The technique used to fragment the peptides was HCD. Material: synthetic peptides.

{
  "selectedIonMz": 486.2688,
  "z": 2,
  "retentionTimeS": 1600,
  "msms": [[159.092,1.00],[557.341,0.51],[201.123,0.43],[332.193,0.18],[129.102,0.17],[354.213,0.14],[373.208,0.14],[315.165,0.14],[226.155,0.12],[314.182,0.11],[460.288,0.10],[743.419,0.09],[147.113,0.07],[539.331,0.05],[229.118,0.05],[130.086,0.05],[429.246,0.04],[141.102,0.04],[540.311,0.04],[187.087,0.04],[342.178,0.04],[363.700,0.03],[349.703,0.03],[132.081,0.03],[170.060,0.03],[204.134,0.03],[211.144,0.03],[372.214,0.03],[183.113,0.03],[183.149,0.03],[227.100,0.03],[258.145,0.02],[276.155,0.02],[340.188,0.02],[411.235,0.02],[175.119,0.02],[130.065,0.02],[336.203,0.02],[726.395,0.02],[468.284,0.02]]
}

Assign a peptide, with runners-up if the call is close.
DLWPKQGK
Estimated confidence: very high

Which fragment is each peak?
- y1-H2O, 129.102
- y1-NH3, 130.086
- y1, 147.113
- W immonium, 159.092
- a2, 201.123
- y2, 204.134
- internal-PK, 226.155
- b2, 229.118
- y3-H2O, 314.182
- y3-NH3, 315.165
- y3, 332.193
- internal-PKQ, 354.213
- y6-NH3 2+, 363.700
- y6 2+, 372.214
- internal-PKQG, 411.235
- y4, 460.288
- y5-NH3, 540.311
- y5, 557.341
- y6-NH3, 726.395
- y6, 743.419